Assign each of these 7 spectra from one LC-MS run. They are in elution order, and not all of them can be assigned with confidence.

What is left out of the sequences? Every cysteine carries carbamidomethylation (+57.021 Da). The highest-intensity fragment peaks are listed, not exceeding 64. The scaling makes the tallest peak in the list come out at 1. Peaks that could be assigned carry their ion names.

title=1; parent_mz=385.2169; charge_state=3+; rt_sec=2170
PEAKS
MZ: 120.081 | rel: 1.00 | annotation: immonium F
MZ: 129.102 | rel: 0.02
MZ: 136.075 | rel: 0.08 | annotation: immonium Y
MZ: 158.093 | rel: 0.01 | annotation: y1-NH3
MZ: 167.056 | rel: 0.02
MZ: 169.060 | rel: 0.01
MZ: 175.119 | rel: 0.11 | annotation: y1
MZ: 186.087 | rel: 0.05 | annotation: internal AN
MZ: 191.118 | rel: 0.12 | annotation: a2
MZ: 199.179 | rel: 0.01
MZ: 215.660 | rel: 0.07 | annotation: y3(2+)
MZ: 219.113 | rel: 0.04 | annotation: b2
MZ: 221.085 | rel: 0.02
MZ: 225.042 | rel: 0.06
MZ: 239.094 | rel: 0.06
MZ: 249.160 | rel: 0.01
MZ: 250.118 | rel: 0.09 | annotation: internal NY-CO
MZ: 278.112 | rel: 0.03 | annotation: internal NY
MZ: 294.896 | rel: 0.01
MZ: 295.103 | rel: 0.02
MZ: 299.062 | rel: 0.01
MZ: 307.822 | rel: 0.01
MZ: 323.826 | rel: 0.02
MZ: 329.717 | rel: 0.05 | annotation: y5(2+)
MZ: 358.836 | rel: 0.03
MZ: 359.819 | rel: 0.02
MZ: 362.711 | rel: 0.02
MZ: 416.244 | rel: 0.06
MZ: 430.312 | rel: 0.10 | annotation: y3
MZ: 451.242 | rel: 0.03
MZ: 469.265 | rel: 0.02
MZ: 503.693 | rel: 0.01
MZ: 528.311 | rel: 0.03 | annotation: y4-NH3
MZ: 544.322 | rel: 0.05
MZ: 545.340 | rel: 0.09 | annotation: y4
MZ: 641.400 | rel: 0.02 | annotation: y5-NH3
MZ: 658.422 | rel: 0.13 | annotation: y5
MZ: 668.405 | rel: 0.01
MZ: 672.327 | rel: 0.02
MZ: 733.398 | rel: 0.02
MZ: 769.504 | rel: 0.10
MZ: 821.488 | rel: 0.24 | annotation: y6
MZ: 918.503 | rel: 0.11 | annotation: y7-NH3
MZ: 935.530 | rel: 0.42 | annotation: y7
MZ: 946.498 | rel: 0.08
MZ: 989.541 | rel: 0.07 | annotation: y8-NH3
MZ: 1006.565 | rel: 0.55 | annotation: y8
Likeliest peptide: FANYIDK[Dimethyl]VR
Confidence: probable

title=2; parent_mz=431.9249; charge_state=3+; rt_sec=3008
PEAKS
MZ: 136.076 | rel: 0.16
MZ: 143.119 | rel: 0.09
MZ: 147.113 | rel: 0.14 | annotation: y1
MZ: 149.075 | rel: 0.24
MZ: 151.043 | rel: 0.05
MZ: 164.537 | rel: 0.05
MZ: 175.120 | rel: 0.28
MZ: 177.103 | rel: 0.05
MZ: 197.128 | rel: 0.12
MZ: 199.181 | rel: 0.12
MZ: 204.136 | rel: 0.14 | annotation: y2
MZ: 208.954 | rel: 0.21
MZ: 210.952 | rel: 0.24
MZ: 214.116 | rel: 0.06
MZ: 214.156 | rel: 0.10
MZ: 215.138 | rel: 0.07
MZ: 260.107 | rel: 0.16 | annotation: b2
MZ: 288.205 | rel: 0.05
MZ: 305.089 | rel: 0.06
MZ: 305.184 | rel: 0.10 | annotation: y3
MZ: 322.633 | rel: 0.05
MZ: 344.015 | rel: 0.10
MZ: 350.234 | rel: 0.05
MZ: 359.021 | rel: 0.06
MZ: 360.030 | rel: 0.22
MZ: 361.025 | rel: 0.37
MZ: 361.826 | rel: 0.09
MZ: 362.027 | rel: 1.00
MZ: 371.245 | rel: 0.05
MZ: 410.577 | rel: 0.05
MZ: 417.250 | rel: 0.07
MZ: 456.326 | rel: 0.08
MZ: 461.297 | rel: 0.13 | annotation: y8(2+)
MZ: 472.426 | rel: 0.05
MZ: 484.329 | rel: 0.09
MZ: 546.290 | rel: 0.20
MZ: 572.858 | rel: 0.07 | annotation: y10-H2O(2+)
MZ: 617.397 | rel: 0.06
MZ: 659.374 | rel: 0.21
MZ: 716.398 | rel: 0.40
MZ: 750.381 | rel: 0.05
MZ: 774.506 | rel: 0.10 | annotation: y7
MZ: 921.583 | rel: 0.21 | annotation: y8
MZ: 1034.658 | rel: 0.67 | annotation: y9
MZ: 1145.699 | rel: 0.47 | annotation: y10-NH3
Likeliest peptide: MQIFVK[Dimethyl]TLTGK
Confidence: probable

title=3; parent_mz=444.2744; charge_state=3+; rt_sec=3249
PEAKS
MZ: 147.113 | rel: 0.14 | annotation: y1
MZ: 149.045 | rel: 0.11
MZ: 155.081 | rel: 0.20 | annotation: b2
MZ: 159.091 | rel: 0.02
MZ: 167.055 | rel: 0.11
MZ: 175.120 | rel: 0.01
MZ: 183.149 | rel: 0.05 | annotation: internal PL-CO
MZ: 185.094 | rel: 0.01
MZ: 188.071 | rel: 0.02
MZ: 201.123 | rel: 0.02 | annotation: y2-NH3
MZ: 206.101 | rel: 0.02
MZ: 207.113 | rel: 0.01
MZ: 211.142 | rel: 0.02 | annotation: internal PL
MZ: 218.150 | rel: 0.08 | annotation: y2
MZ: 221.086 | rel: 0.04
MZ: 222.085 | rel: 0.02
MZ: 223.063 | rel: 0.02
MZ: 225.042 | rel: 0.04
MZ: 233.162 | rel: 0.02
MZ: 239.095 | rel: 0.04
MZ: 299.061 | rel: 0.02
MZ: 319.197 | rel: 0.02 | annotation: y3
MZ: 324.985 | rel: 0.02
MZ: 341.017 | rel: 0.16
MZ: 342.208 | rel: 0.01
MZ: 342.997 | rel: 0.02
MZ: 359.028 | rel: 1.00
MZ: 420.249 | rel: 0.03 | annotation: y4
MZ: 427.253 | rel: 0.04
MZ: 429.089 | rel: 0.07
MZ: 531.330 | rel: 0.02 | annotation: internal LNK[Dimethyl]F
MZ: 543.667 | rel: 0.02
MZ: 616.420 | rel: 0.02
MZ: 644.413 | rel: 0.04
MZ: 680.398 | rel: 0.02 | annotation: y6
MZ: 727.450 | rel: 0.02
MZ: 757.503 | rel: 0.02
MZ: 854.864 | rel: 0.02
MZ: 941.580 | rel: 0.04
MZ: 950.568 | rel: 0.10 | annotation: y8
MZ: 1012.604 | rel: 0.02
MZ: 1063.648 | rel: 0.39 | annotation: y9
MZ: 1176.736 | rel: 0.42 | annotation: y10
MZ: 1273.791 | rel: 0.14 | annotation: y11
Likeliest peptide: GPLLNK[Dimethyl]FLTTAK
Confidence: probable

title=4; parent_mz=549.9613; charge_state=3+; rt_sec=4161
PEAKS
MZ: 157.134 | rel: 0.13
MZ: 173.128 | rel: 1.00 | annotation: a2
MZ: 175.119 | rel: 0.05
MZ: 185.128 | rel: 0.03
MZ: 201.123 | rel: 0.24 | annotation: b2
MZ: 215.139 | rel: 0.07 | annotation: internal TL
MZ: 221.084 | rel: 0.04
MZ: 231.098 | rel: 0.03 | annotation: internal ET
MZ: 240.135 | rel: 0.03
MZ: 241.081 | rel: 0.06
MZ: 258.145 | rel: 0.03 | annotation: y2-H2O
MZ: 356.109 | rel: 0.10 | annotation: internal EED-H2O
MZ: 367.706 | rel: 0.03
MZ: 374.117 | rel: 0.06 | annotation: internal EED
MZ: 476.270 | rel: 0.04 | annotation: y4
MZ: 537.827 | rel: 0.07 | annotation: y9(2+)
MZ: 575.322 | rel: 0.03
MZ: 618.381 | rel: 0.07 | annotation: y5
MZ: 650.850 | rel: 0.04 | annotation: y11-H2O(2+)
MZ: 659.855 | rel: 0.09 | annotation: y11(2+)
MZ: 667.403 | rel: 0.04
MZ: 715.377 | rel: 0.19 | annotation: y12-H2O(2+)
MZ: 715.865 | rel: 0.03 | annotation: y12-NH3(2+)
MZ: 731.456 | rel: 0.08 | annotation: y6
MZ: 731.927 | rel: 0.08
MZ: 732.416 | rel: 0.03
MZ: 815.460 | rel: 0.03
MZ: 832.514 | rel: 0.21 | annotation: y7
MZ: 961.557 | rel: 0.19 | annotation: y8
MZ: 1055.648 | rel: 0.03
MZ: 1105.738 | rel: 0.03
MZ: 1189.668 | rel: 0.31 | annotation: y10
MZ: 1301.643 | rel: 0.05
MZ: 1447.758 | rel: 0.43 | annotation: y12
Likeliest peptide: SLEEDLETLK[Methyl]SLEK
Confidence: probable

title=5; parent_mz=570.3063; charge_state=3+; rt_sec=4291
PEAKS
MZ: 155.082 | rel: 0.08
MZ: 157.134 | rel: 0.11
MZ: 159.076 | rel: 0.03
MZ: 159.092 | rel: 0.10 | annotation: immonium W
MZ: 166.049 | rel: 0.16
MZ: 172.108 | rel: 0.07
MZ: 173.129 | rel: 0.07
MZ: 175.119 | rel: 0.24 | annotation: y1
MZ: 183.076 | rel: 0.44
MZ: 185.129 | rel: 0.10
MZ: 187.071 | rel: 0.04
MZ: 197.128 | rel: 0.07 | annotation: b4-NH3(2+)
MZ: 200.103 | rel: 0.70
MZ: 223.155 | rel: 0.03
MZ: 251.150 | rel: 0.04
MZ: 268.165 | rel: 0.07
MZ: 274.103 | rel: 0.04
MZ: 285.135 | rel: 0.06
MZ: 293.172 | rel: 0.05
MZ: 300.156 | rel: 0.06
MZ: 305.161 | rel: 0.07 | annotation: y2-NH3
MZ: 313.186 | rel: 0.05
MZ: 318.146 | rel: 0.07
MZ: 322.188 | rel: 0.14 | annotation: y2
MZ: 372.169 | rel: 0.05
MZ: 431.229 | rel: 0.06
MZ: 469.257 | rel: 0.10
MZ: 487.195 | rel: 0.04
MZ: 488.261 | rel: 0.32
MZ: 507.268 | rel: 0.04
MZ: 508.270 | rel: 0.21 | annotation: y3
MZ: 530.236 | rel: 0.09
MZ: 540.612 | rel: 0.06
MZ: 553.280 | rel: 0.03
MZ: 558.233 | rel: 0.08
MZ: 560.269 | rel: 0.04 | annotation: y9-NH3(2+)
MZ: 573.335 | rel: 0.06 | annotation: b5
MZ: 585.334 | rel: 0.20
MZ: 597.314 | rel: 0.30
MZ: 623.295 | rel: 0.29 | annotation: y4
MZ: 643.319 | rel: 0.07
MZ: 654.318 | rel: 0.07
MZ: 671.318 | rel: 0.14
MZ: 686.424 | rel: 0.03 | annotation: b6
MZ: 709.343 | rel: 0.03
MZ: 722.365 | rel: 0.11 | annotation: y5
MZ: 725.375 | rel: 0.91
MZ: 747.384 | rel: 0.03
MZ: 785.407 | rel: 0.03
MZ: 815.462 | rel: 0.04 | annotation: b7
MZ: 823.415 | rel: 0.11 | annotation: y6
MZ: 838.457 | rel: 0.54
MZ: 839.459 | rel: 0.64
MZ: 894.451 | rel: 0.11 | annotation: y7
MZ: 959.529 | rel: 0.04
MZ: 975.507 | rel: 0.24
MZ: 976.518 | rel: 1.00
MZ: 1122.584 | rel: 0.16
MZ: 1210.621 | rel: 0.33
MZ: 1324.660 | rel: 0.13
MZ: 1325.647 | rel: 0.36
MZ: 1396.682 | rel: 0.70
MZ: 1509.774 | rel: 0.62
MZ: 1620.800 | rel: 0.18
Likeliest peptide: LK[Methyl]PGYLEATVDWFR
Confidence: outside chance

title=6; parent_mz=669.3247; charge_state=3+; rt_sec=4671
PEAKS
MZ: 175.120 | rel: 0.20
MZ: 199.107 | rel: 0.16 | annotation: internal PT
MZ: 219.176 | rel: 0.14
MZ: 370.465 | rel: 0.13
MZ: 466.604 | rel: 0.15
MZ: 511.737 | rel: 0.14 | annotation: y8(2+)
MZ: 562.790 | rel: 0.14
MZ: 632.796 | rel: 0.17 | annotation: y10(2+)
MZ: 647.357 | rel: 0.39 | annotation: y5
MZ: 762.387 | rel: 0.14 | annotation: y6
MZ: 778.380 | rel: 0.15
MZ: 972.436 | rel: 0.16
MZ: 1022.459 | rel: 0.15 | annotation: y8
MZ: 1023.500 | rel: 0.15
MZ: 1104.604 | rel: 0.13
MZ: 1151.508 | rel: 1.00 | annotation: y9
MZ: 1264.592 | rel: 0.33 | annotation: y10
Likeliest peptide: MGPTELLIEMEDWK[Methyl]GDK
Confidence: outside chance
Other possibilities: MGPTELLIEMEDWKGD[Methyl]K, outside chance

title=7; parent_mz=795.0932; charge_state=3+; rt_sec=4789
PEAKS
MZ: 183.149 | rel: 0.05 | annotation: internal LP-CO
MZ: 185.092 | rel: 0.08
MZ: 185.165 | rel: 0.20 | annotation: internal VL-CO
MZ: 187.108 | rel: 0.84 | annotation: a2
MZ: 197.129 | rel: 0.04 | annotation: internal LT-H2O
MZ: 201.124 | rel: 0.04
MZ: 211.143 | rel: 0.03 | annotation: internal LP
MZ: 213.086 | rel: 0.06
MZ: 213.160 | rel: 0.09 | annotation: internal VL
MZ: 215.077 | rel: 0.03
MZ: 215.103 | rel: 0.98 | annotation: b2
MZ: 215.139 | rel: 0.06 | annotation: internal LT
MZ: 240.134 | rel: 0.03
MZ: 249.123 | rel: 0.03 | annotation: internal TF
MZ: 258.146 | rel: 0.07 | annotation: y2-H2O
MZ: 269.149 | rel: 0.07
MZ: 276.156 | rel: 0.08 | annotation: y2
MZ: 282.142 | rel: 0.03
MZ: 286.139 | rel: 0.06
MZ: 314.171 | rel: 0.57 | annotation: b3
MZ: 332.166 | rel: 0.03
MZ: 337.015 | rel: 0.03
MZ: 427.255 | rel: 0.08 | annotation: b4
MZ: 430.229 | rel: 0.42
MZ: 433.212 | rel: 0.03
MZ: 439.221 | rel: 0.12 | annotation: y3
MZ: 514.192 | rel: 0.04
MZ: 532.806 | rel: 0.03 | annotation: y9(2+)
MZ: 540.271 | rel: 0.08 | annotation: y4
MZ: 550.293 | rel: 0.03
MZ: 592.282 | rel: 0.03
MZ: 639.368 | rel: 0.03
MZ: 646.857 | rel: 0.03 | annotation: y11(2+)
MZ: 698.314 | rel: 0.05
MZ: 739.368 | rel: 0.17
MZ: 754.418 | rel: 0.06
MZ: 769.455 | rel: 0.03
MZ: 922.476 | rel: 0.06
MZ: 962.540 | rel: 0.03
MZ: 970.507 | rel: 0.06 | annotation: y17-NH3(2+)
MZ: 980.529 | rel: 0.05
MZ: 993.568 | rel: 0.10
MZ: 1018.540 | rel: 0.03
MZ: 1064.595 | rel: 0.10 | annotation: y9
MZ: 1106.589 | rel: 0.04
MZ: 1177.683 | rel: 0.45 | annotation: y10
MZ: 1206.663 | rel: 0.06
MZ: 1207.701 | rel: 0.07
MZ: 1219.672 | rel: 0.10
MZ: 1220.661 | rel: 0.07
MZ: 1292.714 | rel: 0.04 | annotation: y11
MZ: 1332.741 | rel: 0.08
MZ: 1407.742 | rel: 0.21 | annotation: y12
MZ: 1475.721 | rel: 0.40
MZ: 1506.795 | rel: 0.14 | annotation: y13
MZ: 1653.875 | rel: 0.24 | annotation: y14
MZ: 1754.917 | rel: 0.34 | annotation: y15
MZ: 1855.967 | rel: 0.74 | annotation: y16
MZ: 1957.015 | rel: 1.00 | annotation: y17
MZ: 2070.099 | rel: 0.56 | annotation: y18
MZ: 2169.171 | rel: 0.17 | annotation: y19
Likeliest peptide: DVVLTTTFVDDIK[Methyl]ALPTTYEK
Confidence: probable

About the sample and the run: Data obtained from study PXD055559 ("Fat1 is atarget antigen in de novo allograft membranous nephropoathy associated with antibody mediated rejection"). organism=Homo sapiens. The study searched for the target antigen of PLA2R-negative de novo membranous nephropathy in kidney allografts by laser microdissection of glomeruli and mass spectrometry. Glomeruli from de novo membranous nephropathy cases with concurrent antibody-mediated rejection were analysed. Sample conditions: material: kidney allograft glomeruli (laser-microdissected, FFPE). The digest was prepared with trypsin. Instrument = Q Exactive.